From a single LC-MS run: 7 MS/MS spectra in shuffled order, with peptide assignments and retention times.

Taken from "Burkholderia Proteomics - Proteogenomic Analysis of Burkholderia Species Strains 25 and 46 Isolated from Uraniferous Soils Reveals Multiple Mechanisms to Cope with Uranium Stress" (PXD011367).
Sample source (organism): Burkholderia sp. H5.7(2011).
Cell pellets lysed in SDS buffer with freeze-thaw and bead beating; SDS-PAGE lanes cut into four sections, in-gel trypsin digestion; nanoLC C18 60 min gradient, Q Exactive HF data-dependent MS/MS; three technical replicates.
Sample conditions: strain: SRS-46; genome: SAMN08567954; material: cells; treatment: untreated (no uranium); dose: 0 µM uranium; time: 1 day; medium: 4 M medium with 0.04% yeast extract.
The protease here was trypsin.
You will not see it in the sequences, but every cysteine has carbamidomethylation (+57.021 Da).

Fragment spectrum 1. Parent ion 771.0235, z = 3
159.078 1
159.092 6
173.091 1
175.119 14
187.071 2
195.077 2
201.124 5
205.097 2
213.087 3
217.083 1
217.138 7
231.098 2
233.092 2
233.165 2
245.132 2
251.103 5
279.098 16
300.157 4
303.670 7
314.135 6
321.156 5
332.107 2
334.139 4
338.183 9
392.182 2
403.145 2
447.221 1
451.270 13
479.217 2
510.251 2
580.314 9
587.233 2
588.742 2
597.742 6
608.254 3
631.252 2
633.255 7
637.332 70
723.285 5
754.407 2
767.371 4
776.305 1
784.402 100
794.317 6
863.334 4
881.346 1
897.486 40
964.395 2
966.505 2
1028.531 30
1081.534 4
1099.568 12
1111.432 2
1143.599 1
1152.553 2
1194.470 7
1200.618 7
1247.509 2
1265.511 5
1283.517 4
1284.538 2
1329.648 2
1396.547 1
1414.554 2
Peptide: YDLSEDASTETAMIFGELYR (near certain, 99%)
Assigned peaks: 175.119 (y1) | 338.183 (y2) | 451.270 (y3) | 580.314 (y4) | 637.332 (y5) | 784.402 (y6) | 897.486 (y7) | 1028.531 (y8) | 1099.568 (y9) | 1200.618 (y10) | 1329.648 (y11) | 279.098 (b2) | 392.182 (b3) | 479.217 (b4) | 608.254 (b5) | 723.285 (b6) | 794.317 (b7) | 881.346 (b8) | 1111.432 (b10) | 1283.517 (b12) | 1414.554 (b13) | 321.156 (y2-NH3) | 767.371 (y6-NH3) | 1081.534 (y9-H2O) | 776.305 (b7-H2O) | 863.334 (b8-H2O) | 964.395 (b9-H2O) | 1194.470 (b11-H2O) | 1265.511 (b12-H2O) | 1396.547 (b13-H2O) | 251.103 (a2) | 159.078 (int. AS) | 173.091 (int. TA) | 187.071 (int. DA) | 201.124 (int. LS) | 205.097 (int. FG) | 213.087 (int. TE-H2O) | 217.083 (int. SE) | 217.138 (int. MI-CO) | 231.098 (int. TE) | 245.132 (int. MI) | 300.157 (int. GEL) | 332.107 (int. SED) | 334.139 (int. FGE) | 403.145 (int. SEDA)
Eluted at 55.5 min

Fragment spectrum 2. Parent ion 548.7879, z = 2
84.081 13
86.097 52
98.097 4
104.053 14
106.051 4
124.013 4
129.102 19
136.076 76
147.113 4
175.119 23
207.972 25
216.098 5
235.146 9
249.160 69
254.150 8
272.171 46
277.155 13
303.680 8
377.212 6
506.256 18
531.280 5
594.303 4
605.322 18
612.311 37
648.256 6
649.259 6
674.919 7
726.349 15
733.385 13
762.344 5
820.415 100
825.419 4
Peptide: YLSQVETTR (near certain, 99%)
Assigned peaks: 175.119 (y1) | 377.212 (y3) | 506.256 (y4) | 605.322 (y5) | 733.385 (y6) | 820.415 (y7) | 277.155 (b2) | 249.160 (a2) | 216.098 (int. SQ) | 86.097 (Imm-L/I) | 136.076 (Imm-Y)
Eluted at 25.8 min

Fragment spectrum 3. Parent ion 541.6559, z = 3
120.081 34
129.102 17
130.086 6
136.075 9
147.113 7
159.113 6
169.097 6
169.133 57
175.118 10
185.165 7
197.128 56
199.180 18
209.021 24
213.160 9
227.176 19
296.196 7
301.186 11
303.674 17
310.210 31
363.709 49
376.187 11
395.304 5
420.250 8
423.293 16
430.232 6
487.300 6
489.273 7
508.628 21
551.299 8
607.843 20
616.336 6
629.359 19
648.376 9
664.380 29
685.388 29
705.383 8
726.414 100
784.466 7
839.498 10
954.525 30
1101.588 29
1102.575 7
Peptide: VPVLLFDLPAKEGPK (near certain, 99%)
Assigned peaks: 147.113 (y1) | 301.186 (y3) | 430.232 (y4) | 629.359 (y6) | 726.414 (y7) | 363.709 (y7²⁺) | 839.498 (y8) | 420.250 (y8²⁺) | 954.525 (y9) | 1101.588 (y10) | 551.299 (y10²⁺) | 607.843 (y11²⁺) | 664.380 (y12²⁺) | 508.628 (y14³⁺) | 197.128 (b2) | 296.196 (b3) | 784.466 (b7) | 129.102 (y1-H2O) | 130.086 (y1-NH3) | 169.133 (a2) | 169.097 (int. PA) | 185.165 (int. VL-CO) | 199.180 (int. LL-CO) | 213.160 (int. VL) | 227.176 (int. LL) | 310.210 (int. PVL) | 376.187 (int. LFD) | 423.293 (int. PVLL) | 489.273 (int. LLFD) | 685.388 (int. PVLLFD) | 120.081 (Imm-F)
Eluted at 47.5 min

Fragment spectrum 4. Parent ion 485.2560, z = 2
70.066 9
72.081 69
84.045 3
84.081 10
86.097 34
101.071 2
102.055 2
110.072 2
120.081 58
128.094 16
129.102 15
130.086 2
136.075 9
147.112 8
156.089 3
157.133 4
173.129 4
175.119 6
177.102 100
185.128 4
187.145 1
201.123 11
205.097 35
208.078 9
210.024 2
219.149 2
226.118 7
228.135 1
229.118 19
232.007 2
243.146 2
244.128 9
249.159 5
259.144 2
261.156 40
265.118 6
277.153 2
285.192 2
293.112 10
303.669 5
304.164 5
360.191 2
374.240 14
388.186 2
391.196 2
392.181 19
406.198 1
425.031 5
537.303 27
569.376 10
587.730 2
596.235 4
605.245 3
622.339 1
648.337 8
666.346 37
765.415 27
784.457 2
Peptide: GFVEYINK (near certain, 99%)
Assigned peaks: 147.112 (y1) | 261.156 (y2) | 374.240 (y3) | 537.303 (y4) | 666.346 (y5) | 765.415 (y6) | 205.097 (b2) | 304.164 (b3) | 129.102 (y1-H2O) | 130.086 (y1-NH3) | 243.146 (y2-H2O) | 244.128 (y2-NH3) | 648.337 (y5-H2O) | 177.102 (a2) | 201.123 (int. VE-CO) | 228.135 (int. IN) | 229.118 (int. VE) | 249.159 (int. YI-CO) | 265.118 (int. EY-CO) | 277.153 (int. YI) | 293.112 (int. EY) | 388.186 (int. EYI-H2O) | 391.196 (int. YIN) | 392.181 (int. VEY) | 406.198 (int. EYI) | 72.081 (Imm-V) | 84.045 (Imm-E-H2O) | 84.081 (Imm-K-NH3) | 86.097 (Imm-L/I) | 102.055 (Imm-E) | 120.081 (Imm-F) | 136.075 (Imm-Y)
Eluted at 34.5 min

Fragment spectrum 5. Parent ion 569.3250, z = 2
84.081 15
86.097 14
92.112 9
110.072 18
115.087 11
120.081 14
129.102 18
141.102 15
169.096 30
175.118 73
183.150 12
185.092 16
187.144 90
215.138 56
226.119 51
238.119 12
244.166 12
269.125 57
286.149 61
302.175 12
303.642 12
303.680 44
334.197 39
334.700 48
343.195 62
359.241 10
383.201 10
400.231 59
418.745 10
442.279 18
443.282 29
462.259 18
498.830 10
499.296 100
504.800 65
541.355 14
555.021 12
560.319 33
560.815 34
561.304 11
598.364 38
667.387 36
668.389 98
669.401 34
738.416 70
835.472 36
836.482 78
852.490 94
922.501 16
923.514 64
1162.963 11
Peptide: ERPILEPQR (near certain, 98%)
Assigned peaks: 175.118 (y1) | 400.231 (y3) | 852.490 (y7) | 504.800 (y8²⁺) | 286.149 (b2) | 383.201 (b3) | 738.416 (b6) | 835.472 (b7) | 269.125 (b2-NH3) | 560.319 (parent-H2O²⁺) | 560.815 (parent-NH3²⁺) | 86.097 (Imm-L/I)
Eluted at 26.5 min

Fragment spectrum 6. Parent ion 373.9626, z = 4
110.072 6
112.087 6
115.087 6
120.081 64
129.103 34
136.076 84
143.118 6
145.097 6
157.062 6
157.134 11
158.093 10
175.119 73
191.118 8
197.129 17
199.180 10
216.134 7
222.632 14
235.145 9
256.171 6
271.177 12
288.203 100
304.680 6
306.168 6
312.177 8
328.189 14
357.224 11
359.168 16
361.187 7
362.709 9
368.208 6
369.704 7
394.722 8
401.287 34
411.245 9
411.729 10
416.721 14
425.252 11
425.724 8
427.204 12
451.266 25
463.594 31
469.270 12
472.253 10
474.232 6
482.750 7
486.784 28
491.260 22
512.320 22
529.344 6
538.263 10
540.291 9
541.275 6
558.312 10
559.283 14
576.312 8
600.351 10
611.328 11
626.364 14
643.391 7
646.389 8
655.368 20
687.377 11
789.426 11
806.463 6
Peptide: SDRISKYNQLLR (near certain, 99%)
Assigned peaks: 175.119 (y1) | 288.203 (y2) | 401.287 (y3) | 529.344 (y4) | 643.391 (y5) | 806.463 (y6) | 469.270 (y11³⁺) | 359.168 (b3) | 472.253 (b4) | 559.283 (b5) | 687.377 (b6) | 425.724 (b7²⁺) | 482.750 (b8²⁺) | 158.093 (y1-NH3) | 271.177 (y2-NH3) | 512.320 (y4-NH3) | 626.364 (y5-NH3) | 789.426 (y6-NH3) | 541.275 (b5-H2O) | 416.721 (b7-H2O²⁺) | 474.232 (b8-NH3²⁺) | 538.263 (b9-NH3²⁺) | 369.704 (parent-NH3⁴⁺) | 216.134 (int. SK) | 357.224 (int. RIS) | 112.087 (Imm-R-NH3) | 136.076 (Imm-Y)
Eluted at 29.2 min

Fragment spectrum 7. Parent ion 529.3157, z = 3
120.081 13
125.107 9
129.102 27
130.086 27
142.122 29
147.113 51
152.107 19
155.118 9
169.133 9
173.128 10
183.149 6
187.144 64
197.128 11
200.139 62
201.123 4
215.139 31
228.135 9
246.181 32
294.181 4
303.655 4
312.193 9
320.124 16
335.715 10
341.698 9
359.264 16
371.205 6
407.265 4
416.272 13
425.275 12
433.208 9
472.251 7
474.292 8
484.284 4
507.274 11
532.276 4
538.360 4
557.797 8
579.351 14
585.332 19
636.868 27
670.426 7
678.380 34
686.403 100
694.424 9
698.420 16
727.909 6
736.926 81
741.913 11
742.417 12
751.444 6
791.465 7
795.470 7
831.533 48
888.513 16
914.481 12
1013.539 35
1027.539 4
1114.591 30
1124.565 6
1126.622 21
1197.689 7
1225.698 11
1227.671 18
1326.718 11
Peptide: LTVDRLPIGFDLVK (near certain, 99%)
Assigned peaks: 147.113 (y1) | 246.181 (y2) | 359.264 (y3) | 474.292 (y4) | 678.380 (y6) | 791.465 (y7) | 888.513 (y8) | 579.351 (y10²⁺) | 636.868 (y11²⁺) | 686.403 (y12²⁺) | 736.926 (y13²⁺) | 215.139 (b2) | 585.332 (b5) | 698.420 (b6) | 795.470 (b7) | 1227.671 (b11) | 129.102 (y1-H2O) | 130.086 (y1-NH3) | 197.128 (b2-H2O) | 187.144 (a2) | 670.426 (a6) | 173.128 (int. TV-CO) | 201.123 (int. TV) | 320.124 (int. GFD) | 371.205 (int. VDR) | 433.208 (int. IGFD) | 472.251 (int. TVDR) | 484.284 (int. VDRL) | 120.081 (Imm-F)
Eluted at 49.9 min